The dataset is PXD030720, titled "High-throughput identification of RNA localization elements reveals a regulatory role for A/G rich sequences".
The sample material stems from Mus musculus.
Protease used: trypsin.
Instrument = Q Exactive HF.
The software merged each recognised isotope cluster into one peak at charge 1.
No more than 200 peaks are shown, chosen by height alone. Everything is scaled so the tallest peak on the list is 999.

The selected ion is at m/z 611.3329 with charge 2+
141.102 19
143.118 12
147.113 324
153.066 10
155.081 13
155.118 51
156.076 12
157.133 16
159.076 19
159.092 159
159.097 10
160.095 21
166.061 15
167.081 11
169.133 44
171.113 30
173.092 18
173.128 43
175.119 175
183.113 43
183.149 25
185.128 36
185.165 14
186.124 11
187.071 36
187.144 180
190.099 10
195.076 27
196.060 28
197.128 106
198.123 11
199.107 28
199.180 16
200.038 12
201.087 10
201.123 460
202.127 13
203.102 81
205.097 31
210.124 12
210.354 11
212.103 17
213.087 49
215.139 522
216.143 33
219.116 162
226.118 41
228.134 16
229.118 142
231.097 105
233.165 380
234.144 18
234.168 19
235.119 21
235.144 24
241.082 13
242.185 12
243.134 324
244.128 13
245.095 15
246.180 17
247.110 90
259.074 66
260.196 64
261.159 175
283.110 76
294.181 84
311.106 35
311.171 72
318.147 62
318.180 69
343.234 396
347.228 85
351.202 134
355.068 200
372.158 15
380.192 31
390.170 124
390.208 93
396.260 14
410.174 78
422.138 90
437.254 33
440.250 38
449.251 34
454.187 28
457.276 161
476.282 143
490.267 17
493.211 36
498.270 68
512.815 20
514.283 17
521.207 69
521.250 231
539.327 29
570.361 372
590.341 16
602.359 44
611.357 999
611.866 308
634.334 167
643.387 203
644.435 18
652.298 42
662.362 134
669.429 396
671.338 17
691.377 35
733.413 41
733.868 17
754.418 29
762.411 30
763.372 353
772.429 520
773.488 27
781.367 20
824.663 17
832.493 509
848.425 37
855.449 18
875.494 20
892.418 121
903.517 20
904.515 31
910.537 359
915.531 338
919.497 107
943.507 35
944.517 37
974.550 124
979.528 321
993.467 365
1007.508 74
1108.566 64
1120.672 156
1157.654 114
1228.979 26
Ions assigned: {"147.113": "y1", "246.180": "y2", "343.234": "y3", "457.276": "y4", "570.361": "y5", "669.429": "y6", "832.493": "y7", "979.528": "y8", "490.267": "y8²⁺", "1108.566": "y9", "243.134": "b2", "390.170": "b3", "652.298": "b5", "440.250": "y4-NH3", "915.531": "y8-CH4SO", "372.158": "b3-H2O", "215.139": "a2", "311.171": "internal NPV", "410.174": "internal M(ox)YV", "216.143": "a2 M+1"}
Candidates:
  LEM(ox)YVLNPVK: high, 99%
Modifications: oxidation on M3
Formula: C56H92N12O16S
Calculated monoisotopic mass: 1220.6475 Da
Precursor mass error: +3.1 ppm
Explained intensity: 30%
Cleavages seen: 9 of 9
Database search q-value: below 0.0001
Source protein: Microtubule-associated protein 1B (Map1b, P14873)
Order not fixed by the main ion series: none